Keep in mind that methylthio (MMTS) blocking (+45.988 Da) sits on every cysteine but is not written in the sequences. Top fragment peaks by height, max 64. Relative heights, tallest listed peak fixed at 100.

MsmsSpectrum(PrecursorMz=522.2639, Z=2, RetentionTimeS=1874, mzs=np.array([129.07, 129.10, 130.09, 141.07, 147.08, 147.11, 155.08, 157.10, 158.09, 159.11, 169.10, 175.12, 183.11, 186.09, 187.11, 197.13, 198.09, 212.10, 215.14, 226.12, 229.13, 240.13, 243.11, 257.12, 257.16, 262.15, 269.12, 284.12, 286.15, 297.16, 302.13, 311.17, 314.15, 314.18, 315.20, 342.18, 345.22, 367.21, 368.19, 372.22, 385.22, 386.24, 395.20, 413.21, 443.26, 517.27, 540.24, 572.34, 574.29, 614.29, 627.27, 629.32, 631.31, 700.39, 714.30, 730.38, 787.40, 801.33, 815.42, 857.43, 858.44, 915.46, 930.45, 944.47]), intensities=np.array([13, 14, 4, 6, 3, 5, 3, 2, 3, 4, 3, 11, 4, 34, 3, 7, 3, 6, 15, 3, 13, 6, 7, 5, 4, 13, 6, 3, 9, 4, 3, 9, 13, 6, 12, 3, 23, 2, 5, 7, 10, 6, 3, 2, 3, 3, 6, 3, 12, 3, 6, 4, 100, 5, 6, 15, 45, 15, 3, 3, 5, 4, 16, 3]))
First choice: AGGAGVGGGDGLR, probability 99%
Molecular formula: C41H70N16O16
Matched intensity: 60%
Bonds covered: 9 of 12
Precursor neutral mass: 1042.513 Da
Assignments:
- b2, 129.07
- internal GV-28, 129.10
- internal GV, 157.10
- a3, 158.09
- y1, 175.12
- b3, 186.09
- a4, 229.13
- internal GGAG, 243.11
- b4, 257.12
- a5, 286.15
- b5, 314.15
- y3, 345.22
- a6, 385.22
- b6-18, 395.20
- b6, 413.21
- y5, 517.27
- y6, 574.29
- y7-17, 614.29
- y7, 631.31
- y8, 730.38
- y9, 787.40
- y10, 858.44
- y11, 915.46
Looks chimeric with: VSDIADAPQK/2 at m/z 522.27, with y1 147.11, b2 187.11, b3 302.13, y3 372.22, y4 443.26, y6 629.32, y8 857.43, y9 944.47

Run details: Derived from Marchantia polymorpha. Proteolysis: trypsin. Instrument: Orbitrap Exploris 480, HCD.